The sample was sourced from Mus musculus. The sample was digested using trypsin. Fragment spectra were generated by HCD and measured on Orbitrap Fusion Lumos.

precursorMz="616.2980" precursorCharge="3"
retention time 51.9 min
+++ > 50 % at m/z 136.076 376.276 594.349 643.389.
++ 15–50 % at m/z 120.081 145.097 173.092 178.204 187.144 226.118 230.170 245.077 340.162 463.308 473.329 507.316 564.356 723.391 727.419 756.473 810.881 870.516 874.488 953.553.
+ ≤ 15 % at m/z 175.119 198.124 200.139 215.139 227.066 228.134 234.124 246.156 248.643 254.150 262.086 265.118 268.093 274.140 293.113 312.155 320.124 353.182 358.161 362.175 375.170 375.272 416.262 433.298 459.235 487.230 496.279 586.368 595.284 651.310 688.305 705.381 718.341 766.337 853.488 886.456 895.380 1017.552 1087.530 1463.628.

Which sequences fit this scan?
{"TATPQNFSNYESMK[TMT6plex]": "very strong"}

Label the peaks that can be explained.
120.08 F immonium | 136.08 Y immonium | 145.10 a2 | 173.09 b2 | 230.17 cleaved tag | 274.14 b3 | 340.16 PQN internal | 353.18 b4-H2O | 376.28 y1 | 487.23 PQNF internal | 507.32 y2 | 594.35 y3 | 595.28 b6-H2O | 688.31 PQNFSN internal | 705.38 y4-H2O | 723.39 y4 | 886.46 y5 | 1087.53 y7

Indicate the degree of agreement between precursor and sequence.
The theoretical m/z is 616.2996, which gives an error of -2.6 ppm.